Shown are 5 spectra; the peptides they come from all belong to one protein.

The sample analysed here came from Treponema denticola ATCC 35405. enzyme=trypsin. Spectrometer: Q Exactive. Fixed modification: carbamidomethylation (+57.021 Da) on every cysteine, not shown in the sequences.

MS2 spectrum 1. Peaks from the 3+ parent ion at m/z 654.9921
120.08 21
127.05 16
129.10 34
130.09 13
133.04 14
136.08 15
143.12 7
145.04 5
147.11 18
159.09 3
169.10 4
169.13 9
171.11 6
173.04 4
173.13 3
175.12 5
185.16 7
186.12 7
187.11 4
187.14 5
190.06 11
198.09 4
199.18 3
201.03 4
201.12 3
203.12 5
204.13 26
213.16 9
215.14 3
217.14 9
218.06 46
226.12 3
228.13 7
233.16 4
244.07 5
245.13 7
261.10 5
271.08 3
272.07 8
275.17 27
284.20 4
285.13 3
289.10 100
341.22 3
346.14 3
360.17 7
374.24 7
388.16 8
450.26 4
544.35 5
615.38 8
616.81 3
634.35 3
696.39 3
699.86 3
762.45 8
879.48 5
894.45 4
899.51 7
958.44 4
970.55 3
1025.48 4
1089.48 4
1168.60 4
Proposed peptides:
1. CGAVLMVDM[+15.9949]AHFAGLVAGK (prob. 85%)
2. CGAVLM[+15.9949]VDMAHFAGLVAGK (prob. 15%)
Explained peaks under the best match:
120.08 21 imm(F)
127.05 16 unknown
129.10 34 y1-H2O
130.09 13 y1-NH3
133.04 14 a1
136.08 15 unknown
143.12 7 internal-AV-CO
145.04 5 unknown
147.11 18 y1
159.09 3 unknown
169.10 4 unknown
169.13 9 unknown
171.11 6 internal-AV
173.04 4 unknown
173.13 3 unknown
175.12 5 unknown
185.16 7 internal-VL-CO
186.12 7 y2-H2O
187.11 4 y2-NH3
187.14 5 unknown
190.06 11 a2
198.09 4 unknown
199.18 3 unknown
201.03 4 unknown
201.12 3 unknown
203.12 5 unknown
204.13 26 y2
213.16 9 internal-VL
215.14 3 unknown
217.14 9 internal-LM-CO
218.06 46 b2
226.12 3 unknown
228.13 7 internal-GAV
233.16 4 unknown
244.07 5 unknown
245.13 7 internal-LM
261.10 5 a3
271.08 3 b3-H2O
272.07 8 unknown
275.17 27 y3
284.20 4 internal-AVL
285.13 3 unknown
289.10 100 b3
341.22 3 internal-GAVL
346.14 3 internal-MVD
360.17 7 a4
374.24 7 y4
388.16 8 b4
450.26 4 y9++
544.35 5 y6
615.38 8 y7
616.81 3 y12++
634.35 3 unknown
696.39 3 unknown
699.86 3 unknown
762.45 8 y8
879.48 5 unknown
894.45 4 unknown
899.51 7 y9
958.44 4 unknown
970.55 3 y10
1025.48 4 unknown
1089.48 4 unknown
1168.60 4 y12-CH4SO

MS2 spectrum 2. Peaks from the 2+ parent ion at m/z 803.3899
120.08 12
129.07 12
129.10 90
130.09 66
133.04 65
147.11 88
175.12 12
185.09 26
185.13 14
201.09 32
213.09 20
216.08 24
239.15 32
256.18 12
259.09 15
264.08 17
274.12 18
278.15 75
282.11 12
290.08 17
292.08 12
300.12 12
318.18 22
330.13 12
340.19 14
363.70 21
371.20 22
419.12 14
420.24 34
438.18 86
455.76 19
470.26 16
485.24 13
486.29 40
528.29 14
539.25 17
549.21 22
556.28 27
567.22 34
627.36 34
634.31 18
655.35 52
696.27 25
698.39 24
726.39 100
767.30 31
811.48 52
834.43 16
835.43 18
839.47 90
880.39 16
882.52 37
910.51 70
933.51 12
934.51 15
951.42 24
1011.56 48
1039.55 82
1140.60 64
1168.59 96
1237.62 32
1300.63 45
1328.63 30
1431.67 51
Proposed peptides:
1. VRDNAVALAEECMK (prob. 99%)
Explained peaks:
120.08 12 unknown
129.07 12 unknown
129.10 90 y1-H2O
130.09 66 y1-NH3
133.04 65 imm(C(cam))
147.11 88 y1
175.12 12 unknown
185.09 26 unknown
185.13 14 internal-AL
201.09 32 internal-AE
213.09 20 unknown
216.08 24 unknown
239.15 32 b2-NH3
256.18 12 b2
259.09 15 internal-EE
264.08 17 internal-CM-CO
274.12 18 unknown
278.15 75 y2
282.11 12 unknown
290.08 17 internal-EC
292.08 12 internal-CM
300.12 12 unknown
318.18 22 unknown
330.13 12 internal-AEE
340.19 14 unknown
363.70 21 b7++
371.20 22 b3
419.12 14 internal-EEC
420.24 34 b8++
438.18 86 y3
455.76 19 b9++
470.26 16 unknown
485.24 13 b4
486.29 40 unknown
528.29 14 a5
539.25 17 b5-NH3
549.21 22 y4-H2O
556.28 27 b5
567.22 34 y4
627.36 34 a6
634.31 18 unknown
655.35 52 b6
696.27 25 y5
698.39 24 a7
726.39 100 b7
767.30 31 y6
811.48 52 a8
834.43 16 unknown
835.43 18 unknown
839.47 90 b8
880.39 16 y7
882.52 37 a9
910.51 70 b9
933.51 12 unknown
934.51 15 unknown
951.42 24 y8
1011.56 48 a10
1039.55 82 b10
1140.60 64 a11
1168.59 96 b11
1237.62 32 unknown
1300.63 45 a12
1328.63 30 b12
1431.67 51 unknown

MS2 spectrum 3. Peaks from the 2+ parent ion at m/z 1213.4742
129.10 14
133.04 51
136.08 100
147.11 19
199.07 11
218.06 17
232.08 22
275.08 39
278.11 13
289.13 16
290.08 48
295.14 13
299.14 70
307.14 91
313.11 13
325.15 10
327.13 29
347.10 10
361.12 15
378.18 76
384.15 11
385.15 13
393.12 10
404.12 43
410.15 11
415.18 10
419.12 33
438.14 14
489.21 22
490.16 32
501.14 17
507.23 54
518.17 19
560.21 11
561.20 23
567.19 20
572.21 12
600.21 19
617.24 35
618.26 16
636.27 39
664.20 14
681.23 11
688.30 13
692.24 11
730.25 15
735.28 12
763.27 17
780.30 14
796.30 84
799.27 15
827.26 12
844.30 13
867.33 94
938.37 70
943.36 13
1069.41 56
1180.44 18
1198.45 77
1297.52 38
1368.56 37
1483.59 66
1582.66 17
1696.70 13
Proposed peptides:
1. YYGGCENVDAVEMAACEEACK (prob. 99%)
Explained peaks:
129.10 14 y1-H2O
133.04 51 imm(C(cam))
136.08 100 imm(Y)
147.11 19 y1
199.07 11 unknown
218.06 17 internal-GC
232.08 22 internal-AC
275.08 39 internal-GGC
278.11 13 internal-YGG
289.13 16 y2-H2O
290.08 48 internal-CE
295.14 13 unknown
299.14 70 a2
307.14 91 y2
313.11 13 unknown
325.15 10 unknown
327.13 29 b2
347.10 10 internal-GCE
361.12 15 internal-ACE
378.18 76 y3
384.15 11 b3
385.15 13 unknown
393.12 10 unknown
404.12 43 internal-CEN
410.15 11 unknown
415.18 10 internal-DAVE
419.12 33 internal-CEE
438.14 14 internal-YGGC
489.21 22 y4-H2O
490.16 32 internal-ACEE
501.14 17 unknown
507.23 54 y4
518.17 19 unknown
560.21 11 unknown
561.20 23 unknown
567.19 20 unknown
572.21 12 unknown
600.21 19 unknown
617.24 35 unknown
618.26 16 y5-H2O
636.27 39 y5
664.20 14 unknown
681.23 11 unknown
688.30 13 unknown
692.24 11 unknown
730.25 15 b6
735.28 12 unknown
763.27 17 unknown
780.30 14 unknown
796.30 84 y6
799.27 15 unknown
827.26 12 b7-NH3
844.30 13 b7
867.33 94 y7
938.37 70 y8
943.36 13 b8
1069.41 56 y9
1180.44 18 y10-H2O
1198.45 77 y10
1297.52 38 y11
1368.56 37 y12
1483.59 66 y13
1582.66 17 y14
1696.70 13 y15

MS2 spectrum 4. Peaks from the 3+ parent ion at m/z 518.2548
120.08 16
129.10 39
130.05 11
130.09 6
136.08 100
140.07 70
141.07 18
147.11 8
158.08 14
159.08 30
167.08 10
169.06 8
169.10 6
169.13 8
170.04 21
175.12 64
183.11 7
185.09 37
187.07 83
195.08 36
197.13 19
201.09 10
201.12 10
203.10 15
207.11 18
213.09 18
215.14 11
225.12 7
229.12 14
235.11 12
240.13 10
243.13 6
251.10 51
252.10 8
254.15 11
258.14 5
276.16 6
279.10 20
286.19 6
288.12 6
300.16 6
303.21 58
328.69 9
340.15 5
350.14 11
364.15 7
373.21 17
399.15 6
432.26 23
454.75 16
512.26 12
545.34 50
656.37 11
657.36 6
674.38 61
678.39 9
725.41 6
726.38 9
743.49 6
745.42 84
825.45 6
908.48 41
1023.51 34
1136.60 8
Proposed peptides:
1. ETGELDYAEIEKR (prob. 99%)
Explained peaks:
120.08 16 unknown
129.10 39 unknown
130.05 11 unknown
130.09 6 unknown
136.08 100 imm(Y)
140.07 70 unknown
141.07 18 internal-TG-H2O
147.11 8 unknown
158.08 14 unknown
159.08 30 internal-TG
167.08 10 unknown
169.06 8 internal-GE-H2O
169.10 6 unknown
169.13 8 unknown
170.04 21 unknown
175.12 64 y1
183.11 7 unknown
185.09 37 unknown
187.07 83 internal-GE
195.08 36 unknown
197.13 19 unknown
201.09 10 internal-AE
201.12 10 internal-LD-CO
203.10 15 a2
207.11 18 internal-YA-CO
213.09 18 b2-H2O
215.14 11 internal-EL-CO
225.12 7 internal-EL-H2O
229.12 14 internal-LD
235.11 12 internal-YA
240.13 10 internal-EK-H2O
243.13 6 internal-EL
251.10 51 internal-DY-CO
252.10 8 unknown
254.15 11 unknown
258.14 5 internal-EK
276.16 6 unknown
279.10 20 internal-DY
286.19 6 y2-NH3
288.12 6 b3
300.16 6 internal-GEL
303.21 58 y2
328.69 9 y5-H2O++
340.15 5 unknown
350.14 11 internal-DYA
364.15 7 internal-YAE
373.21 17 y6++
399.15 6 b4-H2O
432.26 23 y3
454.75 16 y7++
512.26 12 y8++
545.34 50 y4
656.37 11 y5-H2O
657.36 6 unknown
674.38 61 y5
678.39 9 unknown
725.41 6 unknown
726.38 9 unknown
743.49 6 unknown
745.42 84 y6
825.45 6 unknown
908.48 41 y7
1023.51 34 y8
1136.60 8 y9

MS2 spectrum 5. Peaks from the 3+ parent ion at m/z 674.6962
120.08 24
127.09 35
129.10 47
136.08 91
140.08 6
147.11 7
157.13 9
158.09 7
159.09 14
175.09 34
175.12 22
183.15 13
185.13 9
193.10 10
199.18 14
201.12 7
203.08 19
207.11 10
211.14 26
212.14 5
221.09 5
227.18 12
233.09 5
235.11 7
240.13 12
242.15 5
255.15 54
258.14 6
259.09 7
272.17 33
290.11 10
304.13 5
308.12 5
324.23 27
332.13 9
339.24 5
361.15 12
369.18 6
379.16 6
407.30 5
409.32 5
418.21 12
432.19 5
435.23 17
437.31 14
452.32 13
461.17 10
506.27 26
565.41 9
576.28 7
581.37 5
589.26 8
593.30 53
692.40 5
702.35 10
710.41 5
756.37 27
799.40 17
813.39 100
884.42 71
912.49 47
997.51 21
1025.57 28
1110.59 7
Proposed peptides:
1. AMEEKPLILLAGYSAYPR (prob. 99%)
Explained peaks:
120.08 24 unknown
127.09 35 unknown
129.10 47 unknown
136.08 91 imm(Y)
140.08 6 unknown
147.11 7 unknown
157.13 9 internal-LA-CO
158.09 7 y1-NH3
159.09 14 unknown
175.09 34 a2
175.12 22 y1
183.15 13 internal-PL-CO
185.13 9 internal-LA
193.10 10 internal-GY-CO
199.18 14 internal-LI-CO
201.12 7 unknown
203.08 19 b2
207.11 10 internal-AY-CO
211.14 26 internal-PL
212.14 5 unknown
221.09 5 internal-GY
227.18 12 internal-LI
233.09 5 unknown
235.11 7 internal-AY
240.13 12 internal-EK-H2O
242.15 5 internal-LAG
255.15 54 y2-NH3
258.14 6 internal-EK
259.09 7 internal-EE
272.17 33 y2
290.11 10 internal-GYS-H2O
304.13 5 a3
308.12 5 internal-GYS
324.23 27 internal-PLI
332.13 9 b3
339.24 5 internal-KPL
361.15 12 unknown
369.18 6 unknown
379.16 6 internal-AGYS
407.30 5 unknown
409.32 5 unknown
418.21 12 y3-NH3
432.19 5 unknown
435.23 17 y3
437.31 14 internal-PLIL
452.32 13 internal-KPLI
461.17 10 b4
506.27 26 y4
565.41 9 unknown
576.28 7 y5-NH3
581.37 5 unknown
589.26 8 b5
593.30 53 y5
692.40 5 unknown
702.35 10 unknown
710.41 5 unknown
756.37 27 y6
799.40 17 b7
813.39 100 y7
884.42 71 y8
912.49 47 b8
997.51 21 y9
1025.57 28 b9
1110.59 7 y10

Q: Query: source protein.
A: Serine hydroxymethyltransferase (glyA, Q73JA7).

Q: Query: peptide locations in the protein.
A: YYGGCENVDAVEMAACEEACK (86-106), ETGELDYAEIEKR (211-223), AMEEKPLILLAGYSAYPR (224-241), CGAVLMVDMAHFAGLVAGK (255-273), VRDNAVALAEECMK (352-365).

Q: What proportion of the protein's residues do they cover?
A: 85 of 506 amino acid residues (17%).